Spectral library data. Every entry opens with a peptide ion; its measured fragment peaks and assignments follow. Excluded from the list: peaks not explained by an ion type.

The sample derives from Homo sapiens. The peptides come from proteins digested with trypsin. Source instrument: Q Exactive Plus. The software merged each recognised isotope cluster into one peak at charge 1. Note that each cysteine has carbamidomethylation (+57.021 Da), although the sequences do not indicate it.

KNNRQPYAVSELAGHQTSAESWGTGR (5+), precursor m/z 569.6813
390.209 (rel. 1.000) = y4
159.091 (rel. 0.666) = imm(W)
1963.967 (rel. 0.421) = b18-H2O
2035.004 (rel. 0.405) = b19-H2O
1894.952 (rel. 0.260) = b17
576.287 (rel. 0.222) = y5
2182.050 (rel. 0.213) = b20
2251.071 (rel. 0.204) = b21-H2O
663.323 (rel. 0.192) = y6
1981.968 (rel. 0.186) = b18
2053.011 (rel. 0.175) = b19
2269.085 (rel. 0.173) = b21
728.028 (rel. 0.154) = b20+++
1287.637 (rel. 0.141) = b11
102.055 (rel. 0.135) = imm(E)
1026.999 (rel. 0.134) = b19++
1071.567 (rel. 0.133) = b9
559.259 (rel. 0.129) = y5-NH3
333.186 (rel. 0.125) = y3
1793.894 (rel. 0.106) = b16
372.198 (rel. 0.082) = y4-H2O
2164.055 (rel. 0.082) = b20-H2O
486.751 (rel. 0.077) = b8++
2154.057 (rel. 0.074) = a20
451.236 (rel. 0.068) = b7++
288.647 (rel. 0.066) = y5++
1158.599 (rel. 0.052) = b10
736.380 (rel. 0.049) = b13++
1400.719 (rel. 0.048) = b12
How sure: secure